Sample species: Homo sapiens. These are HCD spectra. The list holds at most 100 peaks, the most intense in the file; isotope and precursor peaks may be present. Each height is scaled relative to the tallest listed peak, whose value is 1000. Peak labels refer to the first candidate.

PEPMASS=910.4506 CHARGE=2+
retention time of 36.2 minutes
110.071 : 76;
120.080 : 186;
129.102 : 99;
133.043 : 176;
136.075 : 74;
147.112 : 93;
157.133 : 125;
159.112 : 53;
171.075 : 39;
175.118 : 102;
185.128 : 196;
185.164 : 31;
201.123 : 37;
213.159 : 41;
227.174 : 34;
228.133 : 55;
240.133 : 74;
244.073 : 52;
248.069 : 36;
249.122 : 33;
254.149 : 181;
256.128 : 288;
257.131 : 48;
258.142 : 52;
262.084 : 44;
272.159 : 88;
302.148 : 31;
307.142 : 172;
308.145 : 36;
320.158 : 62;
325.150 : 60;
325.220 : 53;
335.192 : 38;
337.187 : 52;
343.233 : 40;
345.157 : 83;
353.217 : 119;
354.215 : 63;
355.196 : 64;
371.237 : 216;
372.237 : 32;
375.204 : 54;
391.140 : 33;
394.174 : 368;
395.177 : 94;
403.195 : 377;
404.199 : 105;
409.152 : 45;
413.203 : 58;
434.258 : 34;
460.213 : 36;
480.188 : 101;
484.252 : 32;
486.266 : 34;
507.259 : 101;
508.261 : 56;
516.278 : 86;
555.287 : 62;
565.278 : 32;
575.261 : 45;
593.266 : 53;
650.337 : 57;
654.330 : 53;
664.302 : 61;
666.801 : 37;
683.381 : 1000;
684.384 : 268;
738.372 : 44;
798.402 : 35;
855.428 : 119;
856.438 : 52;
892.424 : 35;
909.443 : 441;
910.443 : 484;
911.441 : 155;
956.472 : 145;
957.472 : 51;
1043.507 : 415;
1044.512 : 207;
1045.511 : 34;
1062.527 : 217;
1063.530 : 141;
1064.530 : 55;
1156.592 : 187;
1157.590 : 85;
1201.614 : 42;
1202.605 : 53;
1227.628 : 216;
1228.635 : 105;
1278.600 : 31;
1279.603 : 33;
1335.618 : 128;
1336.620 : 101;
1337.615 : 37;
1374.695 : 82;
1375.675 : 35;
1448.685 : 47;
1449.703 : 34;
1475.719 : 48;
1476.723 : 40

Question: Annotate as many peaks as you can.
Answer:
175.12,y1 +R
371.24,y3 +PV
683.38,y6 +PSQ
798.40,y7 +D
855.43,y8 +G
956.47,y9 +T
1043.51,y10 +S
1156.59,y11 +L
1227.63,y12 +A
1374.70,y13 +F
738.37,y14(2+) +T
185.13,b2 +AL
345.16,b3 +C[Carbamidomethyl]
593.27,b5 +TF
664.30,b6 +A
354.22,y3-NH3
575.26,b5-H2O
157.13,a2
565.28,a5
910.44,p(2+)
201.12,internal LS
244.07,internal C[Carbamidomethyl]T-H2O
249.12,internal TF
254.15,internal ALS-H2O
262.08,internal C[Carbamidomethyl]T
272.16,internal ALS
302.15,internal TFA-H2O
320.16,internal TFA
391.14,internal C[Carbamidomethyl]TF-H2O
409.15,internal C[Carbamidomethyl]TF
480.19,internal C[Carbamidomethyl]TFA
120.08,F immonium
133.04,C(cam) immonium
372.24,y3 13C
684.38,y6 13C
856.44,y8 13C
957.47,y9 13C
1044.51,y10 13C
1045.51,y10 13C2
1157.59,y11 13C
1228.64,y12 13C

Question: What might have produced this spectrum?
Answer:
1) ALC[Carbamidomethyl]TFALSTGDPSQPVR (prob. 0.99)

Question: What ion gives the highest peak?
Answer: The m/z 683.381 peak is y6, meaning the last 6 residues (PSQPVR), charge 1+.

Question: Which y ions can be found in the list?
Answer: y1, y3, y6, y7, y8, y9, y10, y11, y12, y13 and y14.

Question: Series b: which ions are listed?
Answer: b2, b3, b5 and b6.